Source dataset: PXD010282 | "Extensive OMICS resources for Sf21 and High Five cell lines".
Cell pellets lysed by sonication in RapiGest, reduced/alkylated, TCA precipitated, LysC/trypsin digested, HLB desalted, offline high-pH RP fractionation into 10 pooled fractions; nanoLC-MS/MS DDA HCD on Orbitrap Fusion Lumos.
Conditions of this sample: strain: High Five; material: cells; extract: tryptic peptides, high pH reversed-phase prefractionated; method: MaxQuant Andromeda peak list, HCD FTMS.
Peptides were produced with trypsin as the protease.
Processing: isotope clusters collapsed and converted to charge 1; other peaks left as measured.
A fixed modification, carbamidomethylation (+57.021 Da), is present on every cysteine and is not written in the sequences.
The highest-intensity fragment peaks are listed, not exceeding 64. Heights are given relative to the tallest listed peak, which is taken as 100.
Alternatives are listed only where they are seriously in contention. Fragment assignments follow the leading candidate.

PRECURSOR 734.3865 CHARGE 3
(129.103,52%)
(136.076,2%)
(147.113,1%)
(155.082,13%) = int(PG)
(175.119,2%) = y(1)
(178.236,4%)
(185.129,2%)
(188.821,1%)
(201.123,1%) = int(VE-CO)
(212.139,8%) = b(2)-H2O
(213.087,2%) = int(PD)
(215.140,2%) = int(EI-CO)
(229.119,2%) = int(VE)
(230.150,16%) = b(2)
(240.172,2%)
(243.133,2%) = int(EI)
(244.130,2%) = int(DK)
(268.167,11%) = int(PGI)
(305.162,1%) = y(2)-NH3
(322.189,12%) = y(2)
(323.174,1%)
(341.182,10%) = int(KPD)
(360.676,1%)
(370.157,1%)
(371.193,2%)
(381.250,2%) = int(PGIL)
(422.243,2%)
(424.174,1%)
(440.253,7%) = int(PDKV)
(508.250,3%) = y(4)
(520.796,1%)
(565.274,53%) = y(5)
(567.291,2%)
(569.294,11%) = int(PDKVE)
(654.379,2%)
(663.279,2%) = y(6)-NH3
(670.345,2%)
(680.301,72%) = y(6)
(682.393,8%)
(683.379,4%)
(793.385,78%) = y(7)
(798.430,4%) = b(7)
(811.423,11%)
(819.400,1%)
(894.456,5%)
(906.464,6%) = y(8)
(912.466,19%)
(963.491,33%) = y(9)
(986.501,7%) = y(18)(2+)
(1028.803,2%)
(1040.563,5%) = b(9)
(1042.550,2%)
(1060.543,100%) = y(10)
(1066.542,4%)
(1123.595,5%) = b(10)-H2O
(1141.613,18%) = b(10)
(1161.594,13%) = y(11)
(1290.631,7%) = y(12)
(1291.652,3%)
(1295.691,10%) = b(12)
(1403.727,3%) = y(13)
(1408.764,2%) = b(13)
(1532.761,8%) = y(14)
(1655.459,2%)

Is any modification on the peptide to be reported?
Yes, it bears deamidation on N15.

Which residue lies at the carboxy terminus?
Arginine [R].

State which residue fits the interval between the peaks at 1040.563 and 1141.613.
The residue mass of threonine (T) is 101.048, which matches the gap of 101.050.

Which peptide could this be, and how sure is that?
TKPDKVEIETPGILN[Deamidated]GGEFR [very strong, 98%]

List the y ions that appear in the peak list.
y1, y2, y4, y5, y6, y7, y8, y9, y10, y11, y12, y13, y14 and y18.

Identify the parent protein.
Uncharacterized protein LOC113496986 isoform X1 (LOC113496986, A0A7E5VV43, Trichoplusia ni), residues 69 to 88.

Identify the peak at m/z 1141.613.
Ion: b(10). m/z: 1141.613. Corresponds to the first 10 residues (TKPDKVEIET), charge 1+.